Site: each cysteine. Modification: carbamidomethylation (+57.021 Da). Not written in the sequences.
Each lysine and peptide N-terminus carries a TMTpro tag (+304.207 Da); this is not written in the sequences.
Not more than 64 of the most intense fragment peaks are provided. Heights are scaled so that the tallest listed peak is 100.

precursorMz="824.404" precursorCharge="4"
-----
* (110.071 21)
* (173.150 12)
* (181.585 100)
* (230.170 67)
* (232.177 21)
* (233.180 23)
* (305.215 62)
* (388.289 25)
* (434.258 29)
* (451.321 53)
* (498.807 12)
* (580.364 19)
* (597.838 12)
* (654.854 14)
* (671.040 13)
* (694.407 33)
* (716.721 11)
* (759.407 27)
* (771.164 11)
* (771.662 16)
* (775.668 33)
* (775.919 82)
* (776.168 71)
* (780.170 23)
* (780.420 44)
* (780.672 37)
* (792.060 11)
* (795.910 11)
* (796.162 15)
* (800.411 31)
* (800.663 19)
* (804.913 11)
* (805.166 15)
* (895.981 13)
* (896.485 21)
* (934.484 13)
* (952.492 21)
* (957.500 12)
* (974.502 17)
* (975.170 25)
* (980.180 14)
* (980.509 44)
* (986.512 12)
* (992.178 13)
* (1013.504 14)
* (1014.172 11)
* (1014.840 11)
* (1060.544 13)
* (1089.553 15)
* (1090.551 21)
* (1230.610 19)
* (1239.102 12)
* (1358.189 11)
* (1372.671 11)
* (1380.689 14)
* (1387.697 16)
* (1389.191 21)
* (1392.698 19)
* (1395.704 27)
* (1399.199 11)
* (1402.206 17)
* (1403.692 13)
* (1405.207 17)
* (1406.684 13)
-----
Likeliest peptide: EKET[+79.9663]DDEKGT[+79.9663]HEENEK
Confidence: 90%
Mods: phosphorylation on T4 and phosphorylation on T10 | Molecular formula: C108[13C]28H222N26[15N]8O54P2 | Backbone bonds with an ion: 7 of 15 | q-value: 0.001 | Species: Plasmodium falciparum | Neutral mass: 3293.587 Da
What each peak is: intact tag = 305.215, y1 = 451.321, y3 = 694.407, b1 = 434.258, y5 = 952.492, y10-H3PO4++ isotope = 896.485, imm. H = 110.071, y2 = 580.364, y6 = 1089.553, b6-H3PO4++ = 654.854, y5-H2O = 934.484, y10-H3PO4++ = 895.981, b6 = 1406.684

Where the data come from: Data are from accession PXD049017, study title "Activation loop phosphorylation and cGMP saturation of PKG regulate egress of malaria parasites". The sample was prepared from Plasmodium falciparum 3D7. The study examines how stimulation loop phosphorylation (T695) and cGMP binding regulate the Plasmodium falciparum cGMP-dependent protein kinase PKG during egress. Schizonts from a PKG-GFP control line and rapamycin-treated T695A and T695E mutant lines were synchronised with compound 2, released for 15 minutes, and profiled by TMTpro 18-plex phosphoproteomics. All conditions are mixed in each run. Proteins were proteolysed with trypsin. Instrument used: Orbitrap Eclipse. Fragmentation used: HCD.